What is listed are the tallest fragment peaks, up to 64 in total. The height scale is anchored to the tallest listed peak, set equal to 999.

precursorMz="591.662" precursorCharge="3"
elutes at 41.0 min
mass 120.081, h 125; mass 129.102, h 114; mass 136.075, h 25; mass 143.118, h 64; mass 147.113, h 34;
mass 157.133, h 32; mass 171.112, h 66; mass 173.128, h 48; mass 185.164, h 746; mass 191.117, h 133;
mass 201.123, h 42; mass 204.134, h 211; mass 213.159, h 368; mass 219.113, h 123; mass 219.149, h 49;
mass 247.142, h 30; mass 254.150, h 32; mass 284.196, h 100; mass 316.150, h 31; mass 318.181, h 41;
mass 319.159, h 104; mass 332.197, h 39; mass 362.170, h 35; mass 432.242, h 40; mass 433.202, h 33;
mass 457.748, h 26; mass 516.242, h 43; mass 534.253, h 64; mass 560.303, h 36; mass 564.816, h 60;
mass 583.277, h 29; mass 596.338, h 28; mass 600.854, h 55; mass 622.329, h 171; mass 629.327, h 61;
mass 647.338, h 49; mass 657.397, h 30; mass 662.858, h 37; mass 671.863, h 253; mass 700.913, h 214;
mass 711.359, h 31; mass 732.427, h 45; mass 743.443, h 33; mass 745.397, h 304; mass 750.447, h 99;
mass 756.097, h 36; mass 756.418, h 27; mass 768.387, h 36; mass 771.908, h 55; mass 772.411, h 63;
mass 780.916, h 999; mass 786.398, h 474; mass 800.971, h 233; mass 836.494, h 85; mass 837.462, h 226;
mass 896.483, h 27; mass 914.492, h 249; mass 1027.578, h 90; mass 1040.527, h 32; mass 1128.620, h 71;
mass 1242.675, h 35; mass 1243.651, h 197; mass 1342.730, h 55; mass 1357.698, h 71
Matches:
* VLAFVDTIKPEQIDGK | confident
Matched intensity: 78%
Bonds covered: 14 of 15
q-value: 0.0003
Observed mass: 1771.964 Da
Stretches of unproven order: P10-E11
Fragment assignments:
ion	m/z
y1	147.113
y2	204.134
y3	319.159
y4	432.242
y5	560.303
y7	786.398
y8	914.492
y8^2	457.748
y9	1027.578
y10	1128.620
y10^2	564.816
y11	1243.651
y11^2	622.329
y12	1342.730
y12^2	671.863
y13^2	745.397
y14^2	780.916
y15^2	837.462
b2	213.159
b3	284.196
y1-H2O	129.102
y7-H2O	768.387
y8-H2O	896.483
y14-H2O^2	771.908
b12-NH3^2	662.858
a2	185.164
int(AF-CO)	191.117
int(AF)	219.113
int(FV-CO)	219.149
int(FV)	247.142
int(VDT)	316.150
int(AFV)	318.181
int(LAF)	332.197
int(FVD)	362.170
imm. F	120.081
y14-H2O^2 13C	772.411

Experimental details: Enzymatic digestion was performed using trypsin. The mass spectrometer used was LTQ Orbitrap Elite, with HCD as the fragmentation method.